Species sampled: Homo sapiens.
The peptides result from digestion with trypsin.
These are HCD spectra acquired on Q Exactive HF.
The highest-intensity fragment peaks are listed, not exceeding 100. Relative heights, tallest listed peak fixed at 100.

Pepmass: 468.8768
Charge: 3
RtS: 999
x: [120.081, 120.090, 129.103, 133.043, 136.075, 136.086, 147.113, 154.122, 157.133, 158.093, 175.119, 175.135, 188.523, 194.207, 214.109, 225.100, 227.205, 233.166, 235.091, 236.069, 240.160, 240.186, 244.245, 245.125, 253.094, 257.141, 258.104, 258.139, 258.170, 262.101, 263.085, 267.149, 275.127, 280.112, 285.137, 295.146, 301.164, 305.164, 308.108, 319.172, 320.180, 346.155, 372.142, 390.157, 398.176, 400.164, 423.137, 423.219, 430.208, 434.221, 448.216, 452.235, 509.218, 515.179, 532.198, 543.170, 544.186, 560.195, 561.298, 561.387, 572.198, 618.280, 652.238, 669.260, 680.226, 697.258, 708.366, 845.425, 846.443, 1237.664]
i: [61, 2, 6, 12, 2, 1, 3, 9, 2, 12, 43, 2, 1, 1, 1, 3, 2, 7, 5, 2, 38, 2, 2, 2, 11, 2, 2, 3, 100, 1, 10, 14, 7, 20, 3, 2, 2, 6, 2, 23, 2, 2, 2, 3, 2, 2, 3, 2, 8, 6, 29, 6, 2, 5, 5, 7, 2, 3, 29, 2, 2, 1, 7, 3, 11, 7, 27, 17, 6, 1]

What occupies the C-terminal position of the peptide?
The residue is arginine (R).

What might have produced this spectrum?
C(cam)FDHHFLEGSR
Probability: 99%

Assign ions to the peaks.
y1	175.119
y3	319.172
y4	448.216
y5	561.298
y6	708.366
y7	845.425
y7^2	423.219
b2	308.108
b3	423.137
b4	560.195
b5	697.258
y1-NH3	158.093
y2-NH3	245.125
y3-H2O	301.164
y4-H2O	430.208
a1	133.043
a2	280.112
a4	532.198
a5	669.260
int(DH-CO)	225.100
int(DH)	253.094
int(HF-CO)	257.141
int(HH)	275.127
int(HF)	285.137
int(FDH)	400.164
immonium F	120.081

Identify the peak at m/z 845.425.
Ion: y7. m/z: 845.425. Corresponds to the last 7 residues (HFLEGSR), charge 1+.

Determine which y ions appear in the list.
y1, y3, y4, y5, y6 and y7.